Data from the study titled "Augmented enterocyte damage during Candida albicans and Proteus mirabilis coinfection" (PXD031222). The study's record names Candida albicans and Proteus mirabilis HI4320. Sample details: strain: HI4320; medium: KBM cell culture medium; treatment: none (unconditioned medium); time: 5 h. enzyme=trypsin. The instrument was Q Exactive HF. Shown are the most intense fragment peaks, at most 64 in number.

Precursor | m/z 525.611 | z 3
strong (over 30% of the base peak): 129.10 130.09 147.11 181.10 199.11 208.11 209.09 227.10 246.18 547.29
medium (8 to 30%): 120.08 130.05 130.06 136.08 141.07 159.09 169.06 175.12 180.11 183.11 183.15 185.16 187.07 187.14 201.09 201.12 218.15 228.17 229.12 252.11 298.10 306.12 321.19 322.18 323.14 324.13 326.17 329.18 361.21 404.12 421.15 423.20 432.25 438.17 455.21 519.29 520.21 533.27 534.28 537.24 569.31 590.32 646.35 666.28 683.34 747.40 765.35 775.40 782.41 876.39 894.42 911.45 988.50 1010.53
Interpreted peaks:
y1-H2O 129.10
y1-NH3 130.09
y1 147.11
internal-AD 187.07
internal-PE-CO 199.11
internal-EV-CO 201.12
b2-H2O 208.11
b2-NH3 209.09
internal-PE 227.10
y2-H2O 228.17
internal-EV 229.12
y2 246.18
internal-NH 252.11
b3-H2O 321.19
b3-NH3 322.18
internal-HAD 324.13
internal-PEV 326.17
y3 361.21
internal-HADV 423.20
y4 432.25
internal-NHAD 438.17
internal-PEVE 455.21
b5-H2O 547.29
y5 569.31
b6-H2O 646.35
y6 683.34
b7-H2O 775.40
y8 911.45
b9-H2O 988.50
y9 1010.53
Best hit: QPIPEVEVNHADVK
Match probability: 99%
Alternatives: none
Modifications: none | Chemical formula: C69H111N19O23 | Theoretical neutral mass: 1573.8100 Da | Share of listed intensity explained: 65% | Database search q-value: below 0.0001 | Protein match: Cell division protein ZipA (zipA, B4EZR3) | Location: 139-152 | Neutral mass: 1573.811 Da | Order not shown by the fragments: Q1-E5, E7-V8